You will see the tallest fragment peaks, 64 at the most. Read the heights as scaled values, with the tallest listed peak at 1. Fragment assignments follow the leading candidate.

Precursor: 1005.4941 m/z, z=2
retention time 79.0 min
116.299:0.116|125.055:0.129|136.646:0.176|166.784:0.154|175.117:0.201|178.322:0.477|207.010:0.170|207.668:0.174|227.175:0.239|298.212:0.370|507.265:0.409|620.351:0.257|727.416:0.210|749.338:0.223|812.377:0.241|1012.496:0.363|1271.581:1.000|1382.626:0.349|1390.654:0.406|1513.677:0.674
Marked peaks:
| m/z | ion |
|---|---|
| 175.117 | y1 |
| 507.265 | y4 |
| 620.351 | y5 |
| 1012.496 | y8 |
| 1271.581 | y11 |
| 1513.677 | y13 |
| 227.175 | b2 |
| 298.212 | b3 |
| 1390.654 | b13 |
| 1382.626 | y12-17 |
| 812.377 | y14-18^2+ |
What it could be:
  LLAAQNQGSDNFMLNFAR - 90%
PTMs: none
Molecular formula: C87H136N26O27S
Monoisotopic mass: 2008.9789 Da
Error: -2.6 ppm
Order not shown by the fragments: A4-Q5, N6-Q7, G8-D10, N11-M13, N15-A17

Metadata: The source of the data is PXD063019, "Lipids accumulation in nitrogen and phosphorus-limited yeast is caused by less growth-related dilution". The study's record names Yarrowia lipolytica and Rhodotorula toruloides. Recorded for this sample: strain: IFO0880; material: cells; method: label-free data-dependent acquisition, Orbitrap Fusion Lumos. The digest was prepared with trypsin. Peptide fragmentation: HCD.